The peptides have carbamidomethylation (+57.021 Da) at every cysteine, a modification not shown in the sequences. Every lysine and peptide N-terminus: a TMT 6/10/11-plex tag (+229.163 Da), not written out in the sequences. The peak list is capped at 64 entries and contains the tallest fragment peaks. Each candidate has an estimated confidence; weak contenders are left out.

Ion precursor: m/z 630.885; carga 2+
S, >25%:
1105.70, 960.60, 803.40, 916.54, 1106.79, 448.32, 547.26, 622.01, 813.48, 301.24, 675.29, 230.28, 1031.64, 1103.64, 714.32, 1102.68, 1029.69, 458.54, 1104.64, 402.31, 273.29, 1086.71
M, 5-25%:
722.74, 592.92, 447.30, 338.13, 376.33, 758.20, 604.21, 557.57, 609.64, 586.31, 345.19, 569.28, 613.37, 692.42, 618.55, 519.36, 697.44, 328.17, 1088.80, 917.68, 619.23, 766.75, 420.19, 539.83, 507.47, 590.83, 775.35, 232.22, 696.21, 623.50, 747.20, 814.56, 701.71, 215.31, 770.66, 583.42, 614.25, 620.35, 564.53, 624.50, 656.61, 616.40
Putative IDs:
- AFVQQLLGR - very strong, 99%
Chemical formula: C55[13C]4H98N15[15N]O14
Theoretical neutral mass: 1259.7553 Da
Explained intensity: 52%
Cleavages seen: 8 of 8
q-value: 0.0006
Protein: Signal recognition particle subunit SRP72 (PAPYR_2409, A0ABQ8UQB0)
Position in protein: 224-232
Marked peaks: 232.22 is y2, 345.19 is y3, 586.31 is y5, 714.32 is y6, 813.48 is y7, 960.60 is y8, 301.24 is b1, 448.32 is b2, 547.26 is b3, 675.29 is b4, 803.40 is b5, 916.54 is b6, 1029.69 is b7, 1086.71 is b8, 328.17 is y3-NH3, 569.28 is y5-NH3, 697.44 is y6-NH3, 273.29 is a1, 420.19 is a2, 519.36 is a3, 622.01 is p-H2O++, 814.56 is y7 M+1, 917.68 is b6 M+1

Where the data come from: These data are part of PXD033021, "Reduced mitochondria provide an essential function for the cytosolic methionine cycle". The sample is from Paratrimastix pyriformis. Experimental condition: material: cells; tmt channels: differential centrifugation subcellular fractions (LOPIT). Digested with trypsin. The peptide ions were fragmented by CID; the mass spectrometer was Orbitrap Fusion. Fragment tolerance: 0.5 m/z.